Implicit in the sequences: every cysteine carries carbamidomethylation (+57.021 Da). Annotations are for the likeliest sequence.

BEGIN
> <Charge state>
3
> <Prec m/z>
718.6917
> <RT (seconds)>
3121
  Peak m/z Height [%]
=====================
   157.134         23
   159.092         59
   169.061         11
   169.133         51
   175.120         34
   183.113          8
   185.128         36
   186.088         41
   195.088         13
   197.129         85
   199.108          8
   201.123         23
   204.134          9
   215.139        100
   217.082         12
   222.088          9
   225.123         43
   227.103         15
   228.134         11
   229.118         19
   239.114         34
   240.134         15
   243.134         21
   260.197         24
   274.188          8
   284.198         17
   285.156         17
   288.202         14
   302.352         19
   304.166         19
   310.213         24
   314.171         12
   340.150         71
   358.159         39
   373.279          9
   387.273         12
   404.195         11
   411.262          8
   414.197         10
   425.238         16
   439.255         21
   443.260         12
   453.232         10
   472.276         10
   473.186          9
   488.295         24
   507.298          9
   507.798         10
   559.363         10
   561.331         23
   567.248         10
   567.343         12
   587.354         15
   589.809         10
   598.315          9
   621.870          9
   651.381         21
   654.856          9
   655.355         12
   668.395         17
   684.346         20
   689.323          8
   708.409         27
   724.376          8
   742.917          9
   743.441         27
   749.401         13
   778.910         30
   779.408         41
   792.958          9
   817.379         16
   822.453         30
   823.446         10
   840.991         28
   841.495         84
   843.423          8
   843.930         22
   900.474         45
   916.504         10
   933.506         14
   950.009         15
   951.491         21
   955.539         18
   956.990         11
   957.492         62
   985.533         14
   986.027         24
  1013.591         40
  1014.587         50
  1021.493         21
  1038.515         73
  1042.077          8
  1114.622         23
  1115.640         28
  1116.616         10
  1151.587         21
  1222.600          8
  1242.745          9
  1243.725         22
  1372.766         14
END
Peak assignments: immonium W (159.092), b2-NH3 (169.061), y1 (175.120), b2 (186.088), y2 (274.188), b3 (285.156), y3 (387.273), b4 (414.197), y5 (651.381), b6 (689.323), y6 (708.409), y12-H2O(2+) (724.376), b7 (817.379), y7 (822.453), y8 (951.491), y9-NH3 (1021.493), y9 (1038.515), y10 (1151.587)
Peptide: ANVEFQQWLSENGYTIVR (prob. 0.99)
Chemical formula: C97H144N26O30
Monoisotopic mass: 2153.0542 Da
Bonds covered: 14 of 17
Measured neutral mass: 2153.053 Da
Residues whose order the peaks leave open: A1-N2, F5-Q6, Y14-T15

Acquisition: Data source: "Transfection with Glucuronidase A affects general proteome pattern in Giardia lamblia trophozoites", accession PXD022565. The material is from Giardia duodenalis assemblage B. Sample conditions: strain: WBC6; material: trophozoites; genotype: wild type (untransfected); medium: modified TYI-S-33. Protease used: trypsin. Acquired on Q Exactive HF with HCD.